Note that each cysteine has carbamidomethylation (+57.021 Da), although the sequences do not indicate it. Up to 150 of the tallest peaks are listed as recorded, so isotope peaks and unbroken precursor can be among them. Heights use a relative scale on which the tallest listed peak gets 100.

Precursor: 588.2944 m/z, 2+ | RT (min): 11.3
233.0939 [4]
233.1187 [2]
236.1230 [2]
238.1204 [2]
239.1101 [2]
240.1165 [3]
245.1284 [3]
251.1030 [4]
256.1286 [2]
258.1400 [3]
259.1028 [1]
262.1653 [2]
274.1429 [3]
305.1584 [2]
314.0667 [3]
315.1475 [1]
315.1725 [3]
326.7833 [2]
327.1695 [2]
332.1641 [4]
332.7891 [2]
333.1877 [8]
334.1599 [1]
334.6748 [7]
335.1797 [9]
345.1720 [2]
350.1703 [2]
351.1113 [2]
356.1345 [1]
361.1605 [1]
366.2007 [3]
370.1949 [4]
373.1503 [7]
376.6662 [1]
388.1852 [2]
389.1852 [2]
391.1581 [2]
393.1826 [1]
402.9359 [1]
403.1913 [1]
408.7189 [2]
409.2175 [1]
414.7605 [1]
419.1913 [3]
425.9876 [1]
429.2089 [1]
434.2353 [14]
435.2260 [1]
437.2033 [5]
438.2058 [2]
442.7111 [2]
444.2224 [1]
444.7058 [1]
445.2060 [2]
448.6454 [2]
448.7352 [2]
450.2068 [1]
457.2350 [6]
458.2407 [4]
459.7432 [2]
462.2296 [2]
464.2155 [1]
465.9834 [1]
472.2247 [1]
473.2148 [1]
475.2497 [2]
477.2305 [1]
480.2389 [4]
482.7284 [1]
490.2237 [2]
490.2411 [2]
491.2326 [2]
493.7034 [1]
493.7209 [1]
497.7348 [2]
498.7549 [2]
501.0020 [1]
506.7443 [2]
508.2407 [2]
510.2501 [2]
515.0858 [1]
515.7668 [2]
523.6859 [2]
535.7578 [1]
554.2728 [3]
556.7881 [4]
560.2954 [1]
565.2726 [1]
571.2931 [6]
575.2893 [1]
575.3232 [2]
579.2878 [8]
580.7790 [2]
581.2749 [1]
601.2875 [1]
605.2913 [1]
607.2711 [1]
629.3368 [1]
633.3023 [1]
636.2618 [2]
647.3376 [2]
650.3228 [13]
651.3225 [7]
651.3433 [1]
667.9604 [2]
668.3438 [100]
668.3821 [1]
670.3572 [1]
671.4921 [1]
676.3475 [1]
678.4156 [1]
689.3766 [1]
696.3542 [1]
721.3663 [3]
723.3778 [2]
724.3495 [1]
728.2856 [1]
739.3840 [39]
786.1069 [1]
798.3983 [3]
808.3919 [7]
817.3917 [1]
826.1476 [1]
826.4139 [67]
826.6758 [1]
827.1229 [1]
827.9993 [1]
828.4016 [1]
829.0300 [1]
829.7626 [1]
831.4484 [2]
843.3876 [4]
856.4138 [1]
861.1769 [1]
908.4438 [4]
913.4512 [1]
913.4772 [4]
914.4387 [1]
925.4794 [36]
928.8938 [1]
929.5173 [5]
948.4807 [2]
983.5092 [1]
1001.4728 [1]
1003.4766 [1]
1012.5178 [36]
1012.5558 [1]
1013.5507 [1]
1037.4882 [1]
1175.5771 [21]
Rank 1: YSVSAPHTASR
Match confidence: 99%
Alternative assignments: -
Formula: C50H78N16O17
Mass error: +1.0 ppm
Intensity explained: 65%
Bond coverage: 10 of 10
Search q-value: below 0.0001
Measured neutral mass: 1174.574 Da
Peak assignments: 233.09 (b_2-H2O), 238.12 (internal SAP-H2O), 245.13 (y_2-NH3), 251.10 (b_2), 256.13 (internal SAP), 315.17 (y_3-H2O), 332.16 (b_3-H2O), 333.19 (y_3), 334.67 (y_6++), 350.17 (b_3), 370.19 (y_7++), 419.19 (b_4-H2O), 434.24 (y_4), 437.20 (b_4), 438.21 (b_4 13C), 490.22 (b_5-H2O), 508.24 (b_5), 554.27 (y_5-NH3), 571.29 (y_5), 579.29 (p-H2O++), 605.29 (b_6), 668.34 (y_6), 721.37 (y_7-H2O), 724.35 (b_7-H2O), 739.38 (y_7), 808.39 (y_8-H2O), 826.41 (y_8), 843.39 (b_8), 908.44 (y_9-NH3), 914.44 (b_9), 925.48 (y_9), 1001.47 (b_10), 1012.52 (y_10), 1175.58 (p)

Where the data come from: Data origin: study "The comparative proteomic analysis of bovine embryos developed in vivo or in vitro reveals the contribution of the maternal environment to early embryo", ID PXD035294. In terms of species, the sample is from Bos taurus. The study compares the proteome of bovine embryos developed in vivo (recovered from superovulated, inseminated donors) with embryos produced in vitro, to assess the maternal contribution to early development. Pools of 4 grade-1 embryos at five stages (4-6 cell, 8-12 cell, morula, compact morula, blastocyst) were analysed by label-free quantitative nanoLC-MS/MS, with 3-4 pools per origin and stage. The protease used was trypsin. Instrument used: timsTOF.